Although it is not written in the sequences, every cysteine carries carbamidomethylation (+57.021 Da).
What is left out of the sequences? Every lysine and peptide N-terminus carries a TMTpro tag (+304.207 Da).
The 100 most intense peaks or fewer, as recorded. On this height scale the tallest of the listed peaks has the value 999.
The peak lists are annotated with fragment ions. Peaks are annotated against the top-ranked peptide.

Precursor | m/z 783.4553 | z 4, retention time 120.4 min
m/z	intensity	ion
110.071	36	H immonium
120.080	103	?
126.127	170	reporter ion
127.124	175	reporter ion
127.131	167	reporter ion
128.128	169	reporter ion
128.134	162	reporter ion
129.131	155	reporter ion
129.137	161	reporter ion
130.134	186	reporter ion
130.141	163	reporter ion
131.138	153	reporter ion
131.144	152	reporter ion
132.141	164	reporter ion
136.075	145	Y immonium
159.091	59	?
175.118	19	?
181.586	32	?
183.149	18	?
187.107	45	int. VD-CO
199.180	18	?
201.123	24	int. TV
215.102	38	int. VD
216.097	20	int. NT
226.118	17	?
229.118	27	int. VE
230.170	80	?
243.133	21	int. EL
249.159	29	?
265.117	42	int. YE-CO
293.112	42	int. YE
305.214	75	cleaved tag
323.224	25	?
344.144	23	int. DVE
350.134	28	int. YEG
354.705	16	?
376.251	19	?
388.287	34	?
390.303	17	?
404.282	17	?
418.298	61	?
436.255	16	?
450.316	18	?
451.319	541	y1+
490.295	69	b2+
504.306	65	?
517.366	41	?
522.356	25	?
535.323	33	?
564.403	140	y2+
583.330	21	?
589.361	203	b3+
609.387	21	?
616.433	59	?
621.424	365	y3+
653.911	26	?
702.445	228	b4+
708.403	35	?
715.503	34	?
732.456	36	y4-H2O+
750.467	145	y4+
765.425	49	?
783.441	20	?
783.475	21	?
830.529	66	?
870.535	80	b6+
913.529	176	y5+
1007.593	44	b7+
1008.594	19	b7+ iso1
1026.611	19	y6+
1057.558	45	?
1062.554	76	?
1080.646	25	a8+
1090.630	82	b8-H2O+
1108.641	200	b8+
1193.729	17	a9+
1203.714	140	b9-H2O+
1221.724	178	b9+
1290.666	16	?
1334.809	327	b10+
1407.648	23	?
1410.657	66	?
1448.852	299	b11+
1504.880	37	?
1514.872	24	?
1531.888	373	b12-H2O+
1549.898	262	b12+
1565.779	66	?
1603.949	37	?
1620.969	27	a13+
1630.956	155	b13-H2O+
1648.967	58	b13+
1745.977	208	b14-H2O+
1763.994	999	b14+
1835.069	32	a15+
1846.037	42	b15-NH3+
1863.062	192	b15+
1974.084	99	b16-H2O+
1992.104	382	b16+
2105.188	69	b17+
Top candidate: GQVLPAHTLLNTVDVELIYEGIK 99%
PTMs: only the fixed ones; Precursor mass error: -0.4 ppm; Bonds covered: 20 of 22; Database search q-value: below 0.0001; Protein: Acetyl-CoA carboxylase 1 (Acaca, Q5SWU9)

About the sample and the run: Taxon: Mus musculus. Conditions of this sample: material: chondrocytes; extract: total protein (unenriched); fraction: 09. The proteins had been digested by trypsin. For these measurements the instrument was Orbitrap Fusion Lumos.